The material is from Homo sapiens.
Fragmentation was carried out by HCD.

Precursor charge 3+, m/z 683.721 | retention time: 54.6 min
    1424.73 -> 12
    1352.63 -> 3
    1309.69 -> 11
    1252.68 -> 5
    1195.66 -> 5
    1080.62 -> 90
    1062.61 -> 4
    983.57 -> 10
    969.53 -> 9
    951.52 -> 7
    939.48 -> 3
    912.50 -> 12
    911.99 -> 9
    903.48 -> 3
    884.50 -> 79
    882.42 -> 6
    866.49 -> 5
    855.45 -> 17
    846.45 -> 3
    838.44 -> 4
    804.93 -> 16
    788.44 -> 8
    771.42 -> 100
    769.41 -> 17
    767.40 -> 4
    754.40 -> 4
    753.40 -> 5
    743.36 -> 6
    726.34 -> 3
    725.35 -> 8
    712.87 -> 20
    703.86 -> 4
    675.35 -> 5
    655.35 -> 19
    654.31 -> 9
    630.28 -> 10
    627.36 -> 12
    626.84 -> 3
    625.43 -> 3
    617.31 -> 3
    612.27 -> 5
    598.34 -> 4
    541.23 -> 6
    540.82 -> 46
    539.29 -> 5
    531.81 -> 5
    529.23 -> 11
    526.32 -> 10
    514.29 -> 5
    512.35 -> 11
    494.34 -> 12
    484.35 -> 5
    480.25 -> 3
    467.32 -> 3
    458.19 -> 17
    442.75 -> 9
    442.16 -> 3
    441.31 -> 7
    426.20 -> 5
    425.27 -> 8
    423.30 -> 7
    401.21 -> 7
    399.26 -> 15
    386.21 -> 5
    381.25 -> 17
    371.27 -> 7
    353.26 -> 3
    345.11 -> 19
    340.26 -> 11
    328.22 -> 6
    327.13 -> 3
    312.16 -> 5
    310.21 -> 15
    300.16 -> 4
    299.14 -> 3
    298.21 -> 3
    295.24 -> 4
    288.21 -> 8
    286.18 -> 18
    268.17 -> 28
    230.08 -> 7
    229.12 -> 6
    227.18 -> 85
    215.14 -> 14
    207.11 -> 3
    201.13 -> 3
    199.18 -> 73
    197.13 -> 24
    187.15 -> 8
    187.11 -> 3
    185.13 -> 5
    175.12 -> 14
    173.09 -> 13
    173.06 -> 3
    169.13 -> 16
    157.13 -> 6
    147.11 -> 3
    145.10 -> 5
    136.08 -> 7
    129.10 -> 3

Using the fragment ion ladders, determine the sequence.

Since the precursor at m/z 683.721 has charge 3+, its neutral mass is 2048.141 Da.

y ions read from the C-terminal end; the starting point is water plus a proton (19.018):
y1 175.12: +156.10 = R
y2 288.21: +113.09 = L/I
y3 425.27: +137.06 = H
y4 526.32: +101.05 = T
y5 627.36: +101.04 = T
y7 771.42: +144.06 = a mass that would fit G + S
y8 884.50: +113.08 = L/I
y9 983.57: +99.07 = V
y10 1080.62: +97.05 = P
y11 1195.66: +115.04 = D
y12 1252.68: +57.02 = G
y13 1309.69: +57.01 = G
y14 1424.73: +115.04 = D
Remainder from the last y ion to MH+: 624.42 = an open gap

For the b series, read from the N-terminus and start from a proton (1.007):
b2 227.18: +226.17 = tentatively L/I + L/I
b3 340.26: +113.08 = L/I
b4 441.31: +101.05 = T
b5 512.35: +71.04 = A
b6 625.43: +113.08 = L/I
b(n) 969.53: +344.10 = an open gap

These singly charged ions give only part of the sequence: {226.17}LTALDGGDPVL{144.06}TTHLR. Read L as L or I.

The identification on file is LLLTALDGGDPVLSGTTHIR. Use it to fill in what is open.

Gap 226.17 -> LL (226.168)
Gap 144.06 -> SG (144.053)
Peptide mass: 2048.127 Da (calculated).

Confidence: 0.99
Fragment assignments: [(175.12, "y1"), (288.21, "y2"), (425.27, "y3"), (526.32, "y4"), (627.36, "y5"), (771.42, "y7"), (386.21, "y7^2"), (884.50, "y8"), (442.75, "y8^2"), (983.57, "y9"), (1080.62, "y10"), (540.82, "y10^2"), (1195.66, "y11"), (1252.68, "y12"), (626.84, "y12^2"), (1309.69, "y13"), (655.35, "y13^2"), (1424.73, "y14"), (712.87, "y14^2"), (769.41, "y15^2"), (804.93, "y16^2"), (855.45, "y17^2"), (911.99, "y18^2"), (227.18, "b2"), (340.26, "b3"), (441.31, "b4"), (512.35, "b5"), (625.43, "b6"), (969.53, "b10"), (753.40, "y7-H2O"), (754.40, "y7-NH3"), (866.49, "y8-H2O"), (1062.61, "y10-H2O"), (531.81, "y10-H2O^2"), (703.86, "y14-H2O^2"), (846.45, "y17-H2O^2"), (903.48, "y18-NH3^2"), (423.30, "b4-H2O"), (494.34, "b5-H2O"), (951.52, "b10-H2O"), (199.18, "a2"), (484.35, "a5"), (145.10, "internal TA-CO"), (157.13, "internal AL-CO"), (169.13, "internal PV-CO"), (173.06, "internal DG"), (173.09, "internal TA"), (185.13, "internal AL"), (187.15, "internal LT-CO"), (197.13, "internal PV"), (201.13, "internal LS"), (215.14, "internal LT"), (229.12, "internal LD"), (230.08, "internal DGG"), (268.17, "internal LTA-H2O"), (286.18, "internal LTA"), (300.16, "internal ALD"), (310.21, "internal PVL"), (312.16, "internal DPV"), (327.13, "internal GGDP"), (328.22, "internal LLT"), (345.11, "internal DGGD"), (399.26, "internal LLTA"), (401.21, "internal TALD"), (912.50, "y18^2+i")]